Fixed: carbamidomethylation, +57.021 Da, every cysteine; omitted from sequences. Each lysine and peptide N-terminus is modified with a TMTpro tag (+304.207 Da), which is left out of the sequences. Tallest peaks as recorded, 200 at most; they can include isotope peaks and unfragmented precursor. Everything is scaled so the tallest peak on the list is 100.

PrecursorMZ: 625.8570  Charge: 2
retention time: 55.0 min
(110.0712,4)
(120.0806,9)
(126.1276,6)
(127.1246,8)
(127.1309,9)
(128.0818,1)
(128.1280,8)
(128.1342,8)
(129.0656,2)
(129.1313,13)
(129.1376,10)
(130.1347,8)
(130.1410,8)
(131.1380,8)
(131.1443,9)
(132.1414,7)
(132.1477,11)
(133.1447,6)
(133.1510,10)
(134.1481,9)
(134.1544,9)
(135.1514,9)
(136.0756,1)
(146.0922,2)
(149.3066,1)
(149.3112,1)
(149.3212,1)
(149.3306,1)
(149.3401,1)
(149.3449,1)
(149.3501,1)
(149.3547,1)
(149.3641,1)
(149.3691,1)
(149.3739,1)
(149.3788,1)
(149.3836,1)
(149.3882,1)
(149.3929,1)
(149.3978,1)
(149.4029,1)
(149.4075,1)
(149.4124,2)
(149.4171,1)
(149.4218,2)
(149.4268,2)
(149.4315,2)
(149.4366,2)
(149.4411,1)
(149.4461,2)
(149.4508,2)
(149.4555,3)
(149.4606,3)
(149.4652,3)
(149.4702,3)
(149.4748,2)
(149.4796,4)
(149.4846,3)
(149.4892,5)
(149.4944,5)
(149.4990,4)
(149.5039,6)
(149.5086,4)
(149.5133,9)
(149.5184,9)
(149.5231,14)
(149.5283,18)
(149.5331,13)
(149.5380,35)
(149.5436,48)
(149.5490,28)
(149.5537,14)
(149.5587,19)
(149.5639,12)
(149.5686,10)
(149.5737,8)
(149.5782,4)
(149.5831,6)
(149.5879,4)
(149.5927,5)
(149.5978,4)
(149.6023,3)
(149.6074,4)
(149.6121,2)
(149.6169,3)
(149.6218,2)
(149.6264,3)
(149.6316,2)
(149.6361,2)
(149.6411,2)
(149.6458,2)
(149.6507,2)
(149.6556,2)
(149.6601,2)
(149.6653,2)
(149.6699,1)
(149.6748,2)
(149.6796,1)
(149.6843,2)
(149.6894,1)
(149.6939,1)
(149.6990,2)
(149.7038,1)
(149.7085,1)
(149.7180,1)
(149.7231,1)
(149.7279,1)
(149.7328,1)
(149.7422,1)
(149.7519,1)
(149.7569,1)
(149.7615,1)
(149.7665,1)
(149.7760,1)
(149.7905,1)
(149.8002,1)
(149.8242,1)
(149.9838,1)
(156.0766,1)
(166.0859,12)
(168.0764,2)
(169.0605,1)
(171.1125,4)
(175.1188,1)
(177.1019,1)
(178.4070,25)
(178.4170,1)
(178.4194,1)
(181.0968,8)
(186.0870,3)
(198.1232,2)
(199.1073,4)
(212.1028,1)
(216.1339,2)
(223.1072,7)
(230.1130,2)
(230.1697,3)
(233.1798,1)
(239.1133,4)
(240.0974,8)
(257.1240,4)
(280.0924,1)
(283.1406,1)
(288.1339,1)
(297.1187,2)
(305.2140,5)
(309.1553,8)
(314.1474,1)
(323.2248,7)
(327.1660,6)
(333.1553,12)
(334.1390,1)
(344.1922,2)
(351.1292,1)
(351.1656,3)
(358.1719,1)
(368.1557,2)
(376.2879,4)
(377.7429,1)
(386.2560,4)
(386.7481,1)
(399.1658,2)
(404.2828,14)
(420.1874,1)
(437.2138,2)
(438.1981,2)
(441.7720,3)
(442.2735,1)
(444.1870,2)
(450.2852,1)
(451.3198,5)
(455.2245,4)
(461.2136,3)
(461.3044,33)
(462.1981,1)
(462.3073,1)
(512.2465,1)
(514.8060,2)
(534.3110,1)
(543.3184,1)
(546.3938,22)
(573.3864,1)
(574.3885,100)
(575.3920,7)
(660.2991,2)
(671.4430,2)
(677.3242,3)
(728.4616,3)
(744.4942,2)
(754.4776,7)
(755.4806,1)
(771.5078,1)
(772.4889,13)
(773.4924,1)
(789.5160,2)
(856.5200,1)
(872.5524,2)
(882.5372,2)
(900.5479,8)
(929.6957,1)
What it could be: {"VGLPTQQGF": "99%"}
Chemical formula: C51[13C]7H92N12[15N]2O16 | Precursor mass error: +0.3 ppm | Bond coverage: 8 of 8 | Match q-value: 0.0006 | Taxon: Homo sapiens | Peptide ends: one end was not made by the enzyme
Interpreted peaks:
120.0806  imm(F)
126.1276  tag reporter
127.1246  tag reporter
127.1309  tag reporter
128.1280  tag reporter
128.1342  tag reporter
129.1313  tag reporter
129.1376  tag reporter
130.1347  tag reporter
130.1410  tag reporter
131.1380  tag reporter
131.1443  tag reporter
132.1414  tag reporter
132.1477  tag reporter
133.1447  tag reporter
133.1510  tag reporter
134.1481  tag reporter
134.1544  tag reporter
135.1514  tag reporter
166.0859  y_1
223.1072  y_2
305.2140  cleaved tag
309.1553  internal PTQ-H2O
314.1474  internal QQG
327.1660  internal PTQ
333.1553  y_3-H2O
334.1390  y_3-NH3
351.1656  y_3
358.1719  internal TQQ
376.2879  a_1
404.2828  b_1
455.2245  internal PTQQ
461.2136  y_4-H2O
461.3044  b_2
462.1981  y_4-NH3
462.3073  b_2+i
512.2465  internal PTQQG
546.3938  a_3
574.3885  b_3
575.3920  b_3+i
660.2991  y_6-NH3
671.4430  b_4
677.3242  y_6
744.4942  a_5
754.4776  b_5-H2O
755.4806  b_5-H2O+i
772.4889  b_5
773.4924  b_5+i
872.5524  a_6
882.5372  b_6-H2O
900.5479  b_6

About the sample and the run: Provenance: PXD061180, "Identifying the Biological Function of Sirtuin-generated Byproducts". Species: Homo sapiens. Experimental condition: strain: HCT116; material: cell lysate; extract: soluble fraction after 48-58 °C heat gradient; multiplexed treatments: water control, O-acetyl-ADP-ribose, ADP-ribose, nicotinamide, NAD, AMP (1 mM each). Digest: trypsin. MS2 spectra: HCD, acquired on Orbitrap Fusion Lumos.